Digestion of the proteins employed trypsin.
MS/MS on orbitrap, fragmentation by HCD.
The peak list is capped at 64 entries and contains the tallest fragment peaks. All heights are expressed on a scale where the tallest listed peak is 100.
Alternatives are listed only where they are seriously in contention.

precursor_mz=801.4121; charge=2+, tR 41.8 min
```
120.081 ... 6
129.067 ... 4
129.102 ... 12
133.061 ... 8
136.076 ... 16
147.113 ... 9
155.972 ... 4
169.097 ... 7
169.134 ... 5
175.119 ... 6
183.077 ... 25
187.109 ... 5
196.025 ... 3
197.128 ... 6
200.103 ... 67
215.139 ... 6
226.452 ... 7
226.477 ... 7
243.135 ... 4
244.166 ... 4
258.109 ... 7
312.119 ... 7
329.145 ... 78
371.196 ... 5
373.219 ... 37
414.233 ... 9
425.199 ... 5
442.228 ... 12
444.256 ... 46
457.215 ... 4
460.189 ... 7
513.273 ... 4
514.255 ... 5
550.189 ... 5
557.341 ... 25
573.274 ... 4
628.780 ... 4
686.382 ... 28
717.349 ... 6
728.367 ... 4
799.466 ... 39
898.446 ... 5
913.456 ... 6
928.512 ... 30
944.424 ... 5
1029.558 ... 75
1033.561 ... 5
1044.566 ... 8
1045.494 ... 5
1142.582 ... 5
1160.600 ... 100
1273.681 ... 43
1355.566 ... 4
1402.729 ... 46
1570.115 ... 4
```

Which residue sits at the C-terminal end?
Arginine, written R.

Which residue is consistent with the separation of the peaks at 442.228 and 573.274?
Difference 131.046, in line with methionine (M) (residue mass 131.040).

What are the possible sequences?
AQEIMTELEIAPTR
How sure: 99%

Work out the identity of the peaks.
int AP 169.097; y1 175.119; b2-NH3 183.077; b2 200.103; int EI-CO 215.139; int EI 243.135; int QE 258.109; b3-NH3 312.119; b3 329.145; y3 373.219; a4 414.233; b4-NH3 425.199; b4 442.228; y4 444.256; y5 557.341; b5 573.274; y6 686.382; y7 799.466; y8 928.512; y9 1029.558; b9 1045.494; y10-H2O 1142.582; y10 1160.600; y11 1273.681; y12 1402.729

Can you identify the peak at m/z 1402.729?
The peak at m/z 1402.729 is the ion y12, which here means the last 12 residues (EIMTELEIAPTR), charge 1+.

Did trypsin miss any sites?
Missed sites: 0.

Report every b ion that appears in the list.
b2, b3, b4, b5 and b9.

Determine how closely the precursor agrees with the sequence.
Compared with the calculated m/z (801.4138), the error amounts to -2.1 ppm.